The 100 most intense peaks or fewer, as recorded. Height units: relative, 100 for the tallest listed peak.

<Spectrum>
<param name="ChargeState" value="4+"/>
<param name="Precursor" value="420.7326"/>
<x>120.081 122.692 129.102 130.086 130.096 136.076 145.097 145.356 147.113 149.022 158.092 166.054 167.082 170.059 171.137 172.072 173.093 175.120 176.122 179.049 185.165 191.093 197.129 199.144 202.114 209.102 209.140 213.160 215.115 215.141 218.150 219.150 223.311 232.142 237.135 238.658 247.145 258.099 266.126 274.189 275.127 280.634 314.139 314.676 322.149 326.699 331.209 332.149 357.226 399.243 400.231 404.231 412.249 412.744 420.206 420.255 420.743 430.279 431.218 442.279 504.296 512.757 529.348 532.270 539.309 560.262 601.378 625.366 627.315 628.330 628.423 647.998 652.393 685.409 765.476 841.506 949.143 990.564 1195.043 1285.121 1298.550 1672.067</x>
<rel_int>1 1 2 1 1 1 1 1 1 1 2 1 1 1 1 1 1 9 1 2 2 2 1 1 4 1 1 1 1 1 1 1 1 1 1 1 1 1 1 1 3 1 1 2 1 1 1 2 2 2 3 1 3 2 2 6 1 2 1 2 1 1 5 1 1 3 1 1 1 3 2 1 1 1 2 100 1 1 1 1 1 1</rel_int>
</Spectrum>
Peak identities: y1 at 175.120; y2 at 232.142; y3 at 331.209; y4 at 430.279; y5 at 529.348; y6 at 628.423; y7 at 765.476; y10++ at 504.296; b2 at 275.127; b3 at 332.149; b4 at 431.218; b5 at 560.262; b5++ at 280.634; y1-NH3 at 158.092; y2-NH3 at 215.115; b3-H2O at 314.139; y1 M+1 at 176.122
Sequences that fit:
#1 HHGVEINGAHVVVVGR	99%
PTMs: none | Molecular formula: C73H118N26O20 | Calculated mass: 1678.9016 Da | Error: -0.2 ppm | Intensity explained: 18% | Cleavages seen: 12 of 15 | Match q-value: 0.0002 | Taxon: Streptomyces rimosus

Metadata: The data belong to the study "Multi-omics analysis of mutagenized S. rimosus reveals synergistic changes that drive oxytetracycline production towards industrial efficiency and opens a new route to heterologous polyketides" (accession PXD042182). Organism(s): Streptomyces rimosus subsp. rimosus. Experimental condition: material: cells. enzyme=trypsin. Spectrometer: Q Exactive HF. Charge deconvolution was applied to those fragments whose charge was readable.